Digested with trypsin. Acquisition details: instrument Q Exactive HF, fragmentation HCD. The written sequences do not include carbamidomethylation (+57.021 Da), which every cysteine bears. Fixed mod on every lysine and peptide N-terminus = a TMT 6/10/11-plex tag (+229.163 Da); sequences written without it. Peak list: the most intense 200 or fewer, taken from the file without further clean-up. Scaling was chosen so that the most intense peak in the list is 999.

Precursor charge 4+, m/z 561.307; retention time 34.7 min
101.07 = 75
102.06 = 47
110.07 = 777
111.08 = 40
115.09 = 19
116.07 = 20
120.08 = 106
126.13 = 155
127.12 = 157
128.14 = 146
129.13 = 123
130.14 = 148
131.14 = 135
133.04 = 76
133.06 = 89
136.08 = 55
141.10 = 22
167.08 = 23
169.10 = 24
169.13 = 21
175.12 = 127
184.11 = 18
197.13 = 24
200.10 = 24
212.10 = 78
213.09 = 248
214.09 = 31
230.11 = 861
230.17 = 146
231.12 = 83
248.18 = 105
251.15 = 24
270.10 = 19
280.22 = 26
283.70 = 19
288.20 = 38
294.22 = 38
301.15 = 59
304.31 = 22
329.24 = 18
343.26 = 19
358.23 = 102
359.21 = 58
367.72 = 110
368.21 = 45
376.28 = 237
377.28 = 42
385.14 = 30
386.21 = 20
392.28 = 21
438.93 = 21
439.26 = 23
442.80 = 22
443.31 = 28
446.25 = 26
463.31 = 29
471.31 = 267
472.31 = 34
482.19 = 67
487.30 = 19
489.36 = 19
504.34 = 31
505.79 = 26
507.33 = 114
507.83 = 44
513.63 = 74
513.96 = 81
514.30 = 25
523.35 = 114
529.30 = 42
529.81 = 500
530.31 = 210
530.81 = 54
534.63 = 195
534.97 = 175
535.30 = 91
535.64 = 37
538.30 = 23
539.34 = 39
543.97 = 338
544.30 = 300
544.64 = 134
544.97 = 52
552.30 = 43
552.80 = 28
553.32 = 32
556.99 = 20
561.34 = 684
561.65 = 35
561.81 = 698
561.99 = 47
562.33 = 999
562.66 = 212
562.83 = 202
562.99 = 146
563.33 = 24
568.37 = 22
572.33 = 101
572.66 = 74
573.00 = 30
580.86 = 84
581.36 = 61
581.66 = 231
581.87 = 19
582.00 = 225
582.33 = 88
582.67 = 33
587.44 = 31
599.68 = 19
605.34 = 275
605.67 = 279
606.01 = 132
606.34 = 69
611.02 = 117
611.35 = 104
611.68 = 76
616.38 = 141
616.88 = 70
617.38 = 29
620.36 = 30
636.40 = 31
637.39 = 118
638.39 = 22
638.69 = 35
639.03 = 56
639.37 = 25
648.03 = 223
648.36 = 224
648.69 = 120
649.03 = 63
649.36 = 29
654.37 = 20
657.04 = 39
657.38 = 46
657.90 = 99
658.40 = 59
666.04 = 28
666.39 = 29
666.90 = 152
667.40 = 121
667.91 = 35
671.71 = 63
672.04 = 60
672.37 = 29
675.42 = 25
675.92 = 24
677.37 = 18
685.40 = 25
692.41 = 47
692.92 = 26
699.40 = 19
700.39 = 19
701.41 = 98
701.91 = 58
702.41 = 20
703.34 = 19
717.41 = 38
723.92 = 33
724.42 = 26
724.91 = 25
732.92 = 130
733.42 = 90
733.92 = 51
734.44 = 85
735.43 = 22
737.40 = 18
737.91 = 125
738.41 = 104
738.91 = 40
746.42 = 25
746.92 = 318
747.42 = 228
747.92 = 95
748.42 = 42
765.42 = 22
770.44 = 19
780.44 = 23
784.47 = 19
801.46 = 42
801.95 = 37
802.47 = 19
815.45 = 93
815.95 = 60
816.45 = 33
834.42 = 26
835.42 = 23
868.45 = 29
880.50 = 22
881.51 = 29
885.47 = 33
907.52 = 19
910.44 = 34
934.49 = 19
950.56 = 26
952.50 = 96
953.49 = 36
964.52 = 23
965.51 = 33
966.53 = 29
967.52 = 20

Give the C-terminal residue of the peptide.
Asparagine (N)

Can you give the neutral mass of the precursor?
2241.199 Da = 4 × (m/z − 1.00728).

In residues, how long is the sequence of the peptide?
It contains 16 residues.

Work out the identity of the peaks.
{"133.06": "y1 +N", "230.11": "y2 +P", "301.15": "y3 +A", "294.22": "b1^2+ +K", "392.28": "b3^2+ +PV", "442.80": "b4^2+ +T", "507.33": "b5^2+ +E", "580.86": "b6^2+ +F", "616.38": "b7^2+ +A", "666.90": "b8^2+ +T", "746.92": "b9^2+ +C", "815.45": "b10^2+ +H", "543.97": "b10^3+", "581.66": "b11^3+ +L", "605.34": "b12^3+ +A", "648.03": "b13^3+ +Q", "671.71": "b14^3+ +A", "212.10": "y2-H2O", "213.09": "y2-NH3", "657.90": "b8-H2O^2+", "737.91": "b9-H2O^2+", "141.10": "internal AP-CO", "169.10": "internal AP", "169.13": "internal PV-CO", "197.13": "internal PV", "200.10": "internal AQ", "251.15": "internal HL", "101.07": "immonium Q", "102.06": "immonium E", "110.07": "immonium H", "120.08": "immonium F", "133.04": "immonium C(cam)", "230.17": "cleaved tag", "126.13": "reporter ion", "127.12": "reporter ion", "128.14": "reporter ion", "129.13": "reporter ion", "130.14": "reporter ion", "131.14": "reporter ion", "111.08": "immonium H 13C", "214.09": "y2-NH3 13C", "231.12": "y2 13C", "507.83": "b5^2+ 13C", "544.30": "b10^3+ 13C", "544.64": "b10^3+ 13C2", "544.97": "b10^3+ 13C3", "581.36": "b6^2+ 13C", "582.00": "b11^3+ 13C", "582.33": "b11^3+ 13C2", "582.67": "b11^3+ 13C3", "605.67": "b12^3+ 13C", "606.01": "b12^3+ 13C2", "606.34": "b12^3+ 13C3", "616.88": "b7^2+ 13C", "617.38": "b7^2+ 13C2", "648.36": "b13^3+ 13C", "648.69": "b13^3+ 13C2", "649.03": "b13^3+ 13C3", "667.40": "b8^2+ 13C", "667.91": "b8^2+ 13C2", "672.04": "b14^3+ 13C", "672.37": "b14^3+ 13C2", "738.41": "b9-H2O^2+ 13C", "738.91": "b9-H2O^2+ 13C2", "747.42": "b9^2+ 13C", "747.92": "b9^2+ 13C2", "748.42": "b9^2+ 13C3", "815.95": "b10^2+ 13C", "816.45": "b10^2+ 13C2"}

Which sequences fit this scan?
KPVTEFATCHLAQAPN
Conf.: 99%

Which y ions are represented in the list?
y1, y2 and y3.